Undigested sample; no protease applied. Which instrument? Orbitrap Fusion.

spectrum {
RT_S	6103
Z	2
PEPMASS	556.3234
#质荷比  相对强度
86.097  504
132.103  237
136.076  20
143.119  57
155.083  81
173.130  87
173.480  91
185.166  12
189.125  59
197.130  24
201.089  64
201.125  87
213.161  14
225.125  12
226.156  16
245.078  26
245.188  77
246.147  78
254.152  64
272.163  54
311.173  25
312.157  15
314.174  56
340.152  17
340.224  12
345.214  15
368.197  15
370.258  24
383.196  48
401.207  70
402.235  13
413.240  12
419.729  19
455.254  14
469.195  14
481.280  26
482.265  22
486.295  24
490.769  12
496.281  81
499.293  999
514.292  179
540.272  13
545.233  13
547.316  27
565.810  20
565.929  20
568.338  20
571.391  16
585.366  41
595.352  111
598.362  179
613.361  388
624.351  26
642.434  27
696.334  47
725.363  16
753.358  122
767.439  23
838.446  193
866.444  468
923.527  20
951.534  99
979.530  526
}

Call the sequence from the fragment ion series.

A precursor at m/z 556.3234 with charge 2+ means a neutral mass of 1110.632 Da.

y series | from C-terminus | start H2O + H+ (19.018):
y1 132.103: +113.085 = L/I
y2 189.125: +57.022 = G
y3 246.147: +57.022 = G
y4 345.214: +99.067 = V
y5 402.235: +57.021 = G
y6 499.293: +97.058 = P
y7 598.362: +99.069 = V
Delta (MH+ - last y): 513.28 = a stretch of undetermined residues

b series, read from the N-terminus, beginning at a proton (1.007):
b2 201.125: +200.118 = perhaps L/I + S, or T + V (order unknown)
b3 272.163: +71.038 = A
b4 401.207: +129.044 = E
b5 514.292: +113.085 = L/I
b6 613.361: +99.069 = V
b8 767.439: +154.078 = perhaps G + P (order unknown)
b? 923.527: +156.088 = perhaps R, or G + V (order unknown)
Subtracting water and the last b ion from MH+: 170.10 = perhaps A + V, or G + L/I (order unknown)

The steps fix [200.118 Da]AELVPGVGGL, where a mass stands for residues that they leave open. L = Leu or Ile.

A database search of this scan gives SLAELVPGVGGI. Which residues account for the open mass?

The gap of 200.118 is SL, calculated 200.116.
The whole peptide comes to 1110.628 Da, against 1110.632 measured.

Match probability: 0.99
Assigned peaks: y1 = 132.103, y2 = 189.125, y3 = 246.147, y4 = 345.214, y5 = 402.235, y6 = 499.293, y7 = 598.362, b2 = 201.125, b3 = 272.163, b4 = 401.207, b5 = 514.292, b6 = 613.361, b8 = 767.439, b10 = 923.527, b3-H2O = 254.152, b4-H2O = 383.196, b5-H2O = 496.281, b6-H2O = 595.352, a2 = 173.130, a5 = 486.295, a6 = 585.366, prec-H2O++ = 547.316, internal-PG = 155.083, internal-LV-CO = 185.166, internal-VP = 197.130, internal-AE = 201.089, internal-LV = 213.161, internal-PGVG = 311.173, internal-LAE = 314.174, internal-PGVGG = 368.197, internal-AELV = 413.240, imm L/I = 86.097